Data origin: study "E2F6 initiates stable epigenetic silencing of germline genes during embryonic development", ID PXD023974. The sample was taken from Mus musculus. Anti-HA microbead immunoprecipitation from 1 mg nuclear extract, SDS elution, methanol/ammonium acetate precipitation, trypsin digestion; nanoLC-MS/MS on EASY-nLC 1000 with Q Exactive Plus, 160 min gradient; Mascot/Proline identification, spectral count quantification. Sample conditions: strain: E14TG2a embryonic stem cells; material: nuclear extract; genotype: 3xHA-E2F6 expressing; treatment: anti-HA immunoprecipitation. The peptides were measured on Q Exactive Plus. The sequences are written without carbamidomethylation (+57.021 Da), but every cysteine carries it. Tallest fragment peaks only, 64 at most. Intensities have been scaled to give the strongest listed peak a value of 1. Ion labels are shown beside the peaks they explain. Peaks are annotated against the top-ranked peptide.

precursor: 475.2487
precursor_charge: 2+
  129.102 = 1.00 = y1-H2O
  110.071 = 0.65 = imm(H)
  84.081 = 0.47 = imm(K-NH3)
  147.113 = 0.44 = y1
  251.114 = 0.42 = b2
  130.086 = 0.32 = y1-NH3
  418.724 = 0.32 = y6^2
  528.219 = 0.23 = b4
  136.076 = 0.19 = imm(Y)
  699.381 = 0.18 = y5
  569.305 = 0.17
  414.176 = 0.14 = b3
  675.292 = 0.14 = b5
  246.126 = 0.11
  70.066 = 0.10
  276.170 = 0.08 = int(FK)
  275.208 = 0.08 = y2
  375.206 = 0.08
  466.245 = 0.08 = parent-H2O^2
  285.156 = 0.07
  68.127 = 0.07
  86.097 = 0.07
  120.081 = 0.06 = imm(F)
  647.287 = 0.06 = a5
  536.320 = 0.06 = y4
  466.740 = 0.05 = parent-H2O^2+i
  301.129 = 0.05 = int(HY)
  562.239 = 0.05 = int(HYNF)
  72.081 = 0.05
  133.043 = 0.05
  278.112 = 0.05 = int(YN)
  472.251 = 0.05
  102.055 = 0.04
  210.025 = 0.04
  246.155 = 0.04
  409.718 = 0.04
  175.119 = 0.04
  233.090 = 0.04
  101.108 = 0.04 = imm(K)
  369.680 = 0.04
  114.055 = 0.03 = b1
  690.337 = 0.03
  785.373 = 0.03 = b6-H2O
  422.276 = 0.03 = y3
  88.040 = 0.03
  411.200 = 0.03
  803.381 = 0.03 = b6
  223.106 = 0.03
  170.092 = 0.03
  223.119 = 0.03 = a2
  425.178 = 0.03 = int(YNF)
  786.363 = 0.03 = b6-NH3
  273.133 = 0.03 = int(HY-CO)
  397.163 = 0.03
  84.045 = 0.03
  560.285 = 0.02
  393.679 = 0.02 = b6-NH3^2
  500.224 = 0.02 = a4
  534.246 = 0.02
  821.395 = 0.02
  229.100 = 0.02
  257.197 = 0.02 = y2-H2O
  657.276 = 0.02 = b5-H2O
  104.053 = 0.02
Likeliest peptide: [+42.0106]-AHYNFKK
Confidence: 99%
Could also be: nothing close
Calculated monoisotopic mass: 948.4818 Da; Error: +1.2 ppm; Matched intensity: 79%; Organism: Mus musculus; Order not shown by the fragments: none